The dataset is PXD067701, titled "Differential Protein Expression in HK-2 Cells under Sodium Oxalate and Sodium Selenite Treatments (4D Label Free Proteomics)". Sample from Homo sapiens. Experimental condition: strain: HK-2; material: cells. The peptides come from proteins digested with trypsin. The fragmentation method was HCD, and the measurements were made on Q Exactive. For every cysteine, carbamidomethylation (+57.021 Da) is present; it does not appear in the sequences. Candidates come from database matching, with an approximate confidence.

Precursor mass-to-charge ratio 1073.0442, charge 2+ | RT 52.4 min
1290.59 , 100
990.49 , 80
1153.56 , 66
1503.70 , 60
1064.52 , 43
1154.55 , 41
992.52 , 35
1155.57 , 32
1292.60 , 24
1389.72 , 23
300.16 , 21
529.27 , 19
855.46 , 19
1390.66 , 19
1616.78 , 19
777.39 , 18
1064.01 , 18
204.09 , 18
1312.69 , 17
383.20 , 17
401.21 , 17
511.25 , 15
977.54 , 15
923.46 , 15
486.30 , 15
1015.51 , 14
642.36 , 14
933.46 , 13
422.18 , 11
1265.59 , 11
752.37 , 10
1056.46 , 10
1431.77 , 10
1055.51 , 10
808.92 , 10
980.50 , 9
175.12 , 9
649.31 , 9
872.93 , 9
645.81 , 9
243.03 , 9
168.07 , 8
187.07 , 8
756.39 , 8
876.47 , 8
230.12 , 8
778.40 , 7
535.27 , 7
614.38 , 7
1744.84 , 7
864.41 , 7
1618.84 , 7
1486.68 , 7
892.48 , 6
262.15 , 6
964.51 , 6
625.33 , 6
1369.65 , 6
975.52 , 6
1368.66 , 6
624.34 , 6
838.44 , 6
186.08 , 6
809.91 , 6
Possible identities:
* DALTQINVHYGGVQNLCSR: 99%
Chemical formula: C90H145N29O30S | Calculated monoisotopic mass: 2144.0433 Da | Mass error: +14.2 ppm | Explained intensity: 72% | Protein match: Plasma membrane calcium-transporting ATPase 4 (ATP2B4, P23634) | Protein positions: 39-57 | Protein's organism: Homo sapiens | Measured neutral mass: 2144.074 Da | Residues the ladder does not order: G12-V13
Matched peaks:
1290.59 , 100 (y11)
990.49 , 80 (y9)
1153.56 , 66 (y10)
1503.70 , 60 (y13)
1064.52 , 43 (precursor-NH3²⁺)
1154.55 , 41 (unknown)
992.52 , 35 (b9)
1155.57 , 32 (b10)
1292.60 , 24 (unknown)
1389.72 , 23 (unknown)
300.16 , 21 (b3)
529.27 , 19 (b5)
855.46 , 19 (b8)
1390.66 , 19 (unknown)
1616.78 , 19 (y14)
777.39 , 18 (y6)
1064.01 , 18 (precursor-H2O²⁺)
204.09 , 18 (unknown)
1312.69 , 17 (unknown)
383.20 , 17 (b4-H2O)
401.21 , 17 (b4)
511.25 , 15 (b5-H2O)
977.54 , 15 (unknown)
923.46 , 15 (y16²⁺)
486.30 , 15 (unknown)
1015.51 , 14 (y18²⁺)
642.36 , 14 (b6)
933.46 , 13 (y8)
422.18 , 11 (y3)
1265.59 , 11 (unknown)
752.37 , 10 (y13²⁺)
1056.46 , 10 (unknown)
1431.77 , 10 (unknown)
1055.51 , 10 (unknown)
808.92 , 10 (y14²⁺)
980.50 , 9 (unknown)
175.12 , 9 (y1)
649.31 , 9 (y5)
872.93 , 9 (y15²⁺)
645.81 , 9 (y11²⁺)
243.03 , 9 (unknown)
168.07 , 8 (unknown)
187.07 , 8 (b2)
756.39 , 8 (b7)
876.47 , 8 (unknown)
230.12 , 8 (int(TQ))
778.40 , 7 (unknown)
535.27 , 7 (y4)
614.38 , 7 (unknown)
1744.84 , 7 (y15)
864.41 , 7 (y15-NH3²⁺)
1618.84 , 7 (unknown)
1486.68 , 7 (y13-NH3)
892.48 , 6 (unknown)
262.15 , 6 (y2)
964.51 , 6 (unknown)
625.33 , 6 (b6-NH3)
1369.65 , 6 (unknown)
975.52 , 6 (unknown)
1368.66 , 6 (unknown)
624.34 , 6 (b6-H2O)
838.44 , 6 (b8-NH3)
186.08 , 6 (unknown)
809.91 , 6 (unknown)